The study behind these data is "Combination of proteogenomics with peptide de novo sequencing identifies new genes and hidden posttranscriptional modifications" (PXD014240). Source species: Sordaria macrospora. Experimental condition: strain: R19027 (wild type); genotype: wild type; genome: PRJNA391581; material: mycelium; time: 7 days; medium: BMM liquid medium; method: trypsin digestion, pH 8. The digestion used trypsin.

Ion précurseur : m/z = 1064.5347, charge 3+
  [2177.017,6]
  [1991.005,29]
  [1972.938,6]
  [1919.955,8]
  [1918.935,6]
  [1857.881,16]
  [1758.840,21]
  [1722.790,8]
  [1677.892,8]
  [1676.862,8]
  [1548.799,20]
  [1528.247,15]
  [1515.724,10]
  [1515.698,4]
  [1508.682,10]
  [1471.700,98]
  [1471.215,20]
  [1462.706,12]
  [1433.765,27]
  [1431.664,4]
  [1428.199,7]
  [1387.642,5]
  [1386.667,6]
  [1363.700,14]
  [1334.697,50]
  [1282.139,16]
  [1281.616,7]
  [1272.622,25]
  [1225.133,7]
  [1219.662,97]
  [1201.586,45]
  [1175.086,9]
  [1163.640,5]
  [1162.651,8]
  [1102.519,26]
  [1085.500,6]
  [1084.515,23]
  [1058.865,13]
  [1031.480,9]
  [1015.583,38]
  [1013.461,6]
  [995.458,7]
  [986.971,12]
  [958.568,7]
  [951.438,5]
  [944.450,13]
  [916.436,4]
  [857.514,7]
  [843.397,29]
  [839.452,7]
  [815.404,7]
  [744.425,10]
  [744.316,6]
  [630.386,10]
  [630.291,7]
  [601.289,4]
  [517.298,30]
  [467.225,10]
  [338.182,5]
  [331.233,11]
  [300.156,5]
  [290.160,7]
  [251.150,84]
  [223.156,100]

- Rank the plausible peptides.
  HISEYNVTSAVANEKDVDGFGTLNIGELAK (prob. 99%)

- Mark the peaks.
  223.156	a2
251.150	b2
300.156	int. IGE
331.233	y3
338.182	b3
467.225	b4
517.298	y5
601.289	b11 2+
630.291	b5
630.386	y6
744.425	y7
815.404	a7
843.397	b7
857.514	y8
944.450	b8
958.568	y9
986.971	b18 2+
1013.461	b9-H2O
1015.583	y10
1031.480	b9
1058.865	p-NH3 3+
1084.515	b10-H2O
1085.500	b10-NH3
1102.519	b10
1162.651	y11
1175.086	y23 2+
1201.586	b11
1219.662	y12
1272.622	b12
1281.616	b24 2+
1334.697	y13
1386.667	b13
1433.765	y14
1462.706	y28-NH3 2+
1471.215	y28 2+
1515.698	b14
1548.799	y15
1676.862	y16
1758.840	b16
1857.881	b17
1919.955	y18
1972.938	b18
1991.005	y19
2177.017	b20

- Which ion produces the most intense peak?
  Peak at m/z 223.156, assigned a2: the first 2 residues (HI), charge 1+, minus CO.

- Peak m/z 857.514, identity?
  Assignment for m/z 857.514: y8, i.e. the last 8 residues (LNIGELAK), charge 1+.

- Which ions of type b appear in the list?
  b2, b3, b4, b5, b7, b8, b9, b10, b11, b12, b13, b14, b16, b17, b18, b20 and b24.

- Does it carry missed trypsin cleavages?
  The count is 1, after K15.